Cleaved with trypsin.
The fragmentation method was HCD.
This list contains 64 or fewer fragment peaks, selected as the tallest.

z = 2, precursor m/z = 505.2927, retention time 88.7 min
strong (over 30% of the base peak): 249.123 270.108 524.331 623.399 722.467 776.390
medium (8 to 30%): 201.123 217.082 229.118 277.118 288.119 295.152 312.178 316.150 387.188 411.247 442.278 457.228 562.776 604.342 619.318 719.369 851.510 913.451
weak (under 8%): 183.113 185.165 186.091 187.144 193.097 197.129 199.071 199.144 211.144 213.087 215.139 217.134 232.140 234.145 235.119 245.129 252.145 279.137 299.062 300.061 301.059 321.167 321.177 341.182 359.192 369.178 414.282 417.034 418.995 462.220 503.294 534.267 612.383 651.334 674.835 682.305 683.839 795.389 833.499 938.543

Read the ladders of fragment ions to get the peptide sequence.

Precursor m/z 505.2927 at 2+ works out to 1008.571 Da neutral mass.

Reading from the C-terminal end, the y series starts at water plus a proton (19.018):
y2 312.178: +293.160 = possibly H + R (order not shown)
y3 411.247: +99.069 = V
y4 524.331: +113.084 = L/I
y5 623.399: +99.068 = V
y6 722.467: +99.068 = V
y7 851.510: +129.043 = E
y8 938.543: +87.033 = S
What remains between the final y ion and the whole peptide (MH+)? 71.04 = A

b ladder as read from the N-terminus, with a proton (1.007) as the base:
b? 288.119: +287.112 = possibly T + W (order not shown)
b? 387.188: +99.069 = V

Combined: ASEVVLV[293.160]. These steps give only the mass of each gap. I and L are not distinguished.

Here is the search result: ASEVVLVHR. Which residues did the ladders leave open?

- HR: calculated 293.160, observed 293.160
Whole peptide: calculated 1008.572 Da, measured 1008.571.

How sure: near certain, 99%
Peak labels: 199.071 (int. SE-H2O), 199.144 (int. VV), 201.123 (int. EV-CO), 217.082 (int. SE), 229.118 (int. EV), 270.108 (b3-H2O+), 288.119 (b3+), 295.152 (y2-NH3+), 312.178 (y2+), 316.150 (int. SEV), 359.192 (a4+), 369.178 (b4-H2O+), 387.188 (b4+), 411.247 (y3+), 524.331 (y4+), 623.399 (y5+), 722.467 (y6+), 833.499 (y7-H2O+), 851.510 (y7+), 938.543 (y8+)